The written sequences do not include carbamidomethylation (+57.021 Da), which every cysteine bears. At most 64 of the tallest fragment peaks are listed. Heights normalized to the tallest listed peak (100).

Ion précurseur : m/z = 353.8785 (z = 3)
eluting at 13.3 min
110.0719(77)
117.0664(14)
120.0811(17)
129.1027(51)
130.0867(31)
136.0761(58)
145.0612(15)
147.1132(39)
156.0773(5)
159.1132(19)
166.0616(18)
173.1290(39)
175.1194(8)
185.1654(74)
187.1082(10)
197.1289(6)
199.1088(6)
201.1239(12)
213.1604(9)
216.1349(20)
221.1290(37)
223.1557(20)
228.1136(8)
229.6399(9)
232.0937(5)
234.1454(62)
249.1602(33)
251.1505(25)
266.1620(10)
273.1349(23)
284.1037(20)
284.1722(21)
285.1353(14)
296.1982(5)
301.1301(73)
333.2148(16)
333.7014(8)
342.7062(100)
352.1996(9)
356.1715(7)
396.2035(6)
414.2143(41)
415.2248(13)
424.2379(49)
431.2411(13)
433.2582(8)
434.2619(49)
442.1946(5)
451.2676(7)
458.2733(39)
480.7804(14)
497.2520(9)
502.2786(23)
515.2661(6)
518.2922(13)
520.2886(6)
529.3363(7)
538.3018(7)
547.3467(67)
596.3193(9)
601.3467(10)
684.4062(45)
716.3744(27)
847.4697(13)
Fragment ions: 110.0719 is immonium H | 129.1027 is y1-H2O | 130.0867 is y1-NH3 | 136.0761 is immonium Y | 147.1132 is y1 | 159.1132 is internal-VS-CO | 173.1290 is internal-TV-CO | 185.1654 is a2 | 187.1082 is internal-VS | 201.1239 is internal-TV | 213.1604 is b2 | 216.1349 is y2-H2O | 223.1557 is internal-HI-CO | 234.1454 is y2 | 251.1505 is internal-HI | 273.1349 is internal-YH-CO | 301.1301 is internal-YH | 333.2148 is y3 | 333.7014 is y6-H2O^2 | 342.7062 is y6^2 | 352.1996 is internal-HIT | 414.2143 is internal-IYH | 424.2379 is y7^2 | 434.2619 is y4 | 451.2676 is internal-HITV | 480.7804 is y8^2 | 515.2661 is internal-YHIT | 529.3363 is y5-H2O | 547.3467 is y5 | 684.4062 is y6 | 847.4697 is y7
Top hit: VIYHITVSK [0.99]
Modifications: none; Calculated monoisotopic mass: 1058.6124 Da; Precursor error: +1.2 ppm; Explained intensity: 71%; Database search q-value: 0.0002; Protein's organism: Plasmodium falciparum; Precursor neutral mass: 1058.614 Da; Order not shown by the fragments: none

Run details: The sample was sourced from Plasmodium falciparum 3D7. Digestion protease: trypsin. The instrument was Q Exactive Plus.